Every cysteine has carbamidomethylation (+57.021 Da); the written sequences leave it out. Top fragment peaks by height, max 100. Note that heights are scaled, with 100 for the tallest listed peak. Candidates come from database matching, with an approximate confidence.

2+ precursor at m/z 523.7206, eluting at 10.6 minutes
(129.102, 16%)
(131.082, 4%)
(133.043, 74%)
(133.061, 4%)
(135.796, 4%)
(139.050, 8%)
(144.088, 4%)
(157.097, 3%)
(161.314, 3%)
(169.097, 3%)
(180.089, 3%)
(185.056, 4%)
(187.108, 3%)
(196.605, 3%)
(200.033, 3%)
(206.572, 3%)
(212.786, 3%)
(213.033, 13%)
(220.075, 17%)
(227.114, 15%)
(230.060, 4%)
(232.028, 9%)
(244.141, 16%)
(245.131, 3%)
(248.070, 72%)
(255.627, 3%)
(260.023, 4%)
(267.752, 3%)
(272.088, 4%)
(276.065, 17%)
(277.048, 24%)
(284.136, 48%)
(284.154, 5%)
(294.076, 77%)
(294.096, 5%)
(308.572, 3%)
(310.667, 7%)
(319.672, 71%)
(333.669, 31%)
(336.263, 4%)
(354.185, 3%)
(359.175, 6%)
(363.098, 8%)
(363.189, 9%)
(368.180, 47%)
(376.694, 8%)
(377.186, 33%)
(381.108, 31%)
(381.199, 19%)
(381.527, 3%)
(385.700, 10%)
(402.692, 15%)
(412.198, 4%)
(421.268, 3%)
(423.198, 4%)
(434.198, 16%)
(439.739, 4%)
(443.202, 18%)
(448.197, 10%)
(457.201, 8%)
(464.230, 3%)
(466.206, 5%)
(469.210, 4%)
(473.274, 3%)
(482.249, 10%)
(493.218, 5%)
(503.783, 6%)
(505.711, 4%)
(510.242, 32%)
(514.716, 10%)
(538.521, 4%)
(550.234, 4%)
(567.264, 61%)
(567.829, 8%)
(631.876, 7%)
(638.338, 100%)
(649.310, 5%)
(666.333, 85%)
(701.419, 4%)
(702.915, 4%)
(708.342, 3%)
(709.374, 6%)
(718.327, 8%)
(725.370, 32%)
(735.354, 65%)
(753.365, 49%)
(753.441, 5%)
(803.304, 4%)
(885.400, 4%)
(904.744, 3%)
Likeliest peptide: SRHEGVSCD (prob. 99%)
Mods: only the fixed ones
Formula: C39H63N15O17S
Error: +1.9 ppm
Matched intensity: 73%
Cleavages seen: 7 of 8
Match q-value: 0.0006
Specificity: one end was not made by the enzyme
Order taken from the database: S1-R2
Peak labels: 129.102 -> GV-CO internal; 133.043 -> imm. C(cam); 157.097 -> GV internal; 169.097 -> VS-H2O internal; 187.108 -> VS internal; 220.075 -> SC-CO internal; 227.114 -> b2-NH3; 230.060 -> SC-H2O internal; 244.141 -> b2; 248.070 -> SC internal; 255.627 -> b4 2+; 276.065 -> y2-H2O; 284.136 -> b5 2+; 294.076 -> y2; 333.669 -> b6 2+; 363.098 -> y3-H2O; 363.189 -> b3-H2O; 368.180 -> b7-H2O 2+; 377.186 -> b7 2+; 381.108 -> y3; 381.199 -> b3; 423.198 -> HEGV internal; 448.197 -> b8-H2O 2+; 457.201 -> b8 2+; 482.249 -> a4; 493.218 -> b4-NH3; 510.242 -> b4; 514.716 -> parent-H2O 2+; 550.234 -> b5-NH3; 567.264 -> b5; 638.338 -> a6; 649.310 -> b6-NH3; 666.333 -> b6; 725.370 -> a7; 735.354 -> b7-H2O; 753.365 -> b7; 803.304 -> y7

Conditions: Proteins were proteolysed with Asp-N. Spectra were acquired by HCD fragmentation; the instrument was Orbitrap Exploris 480.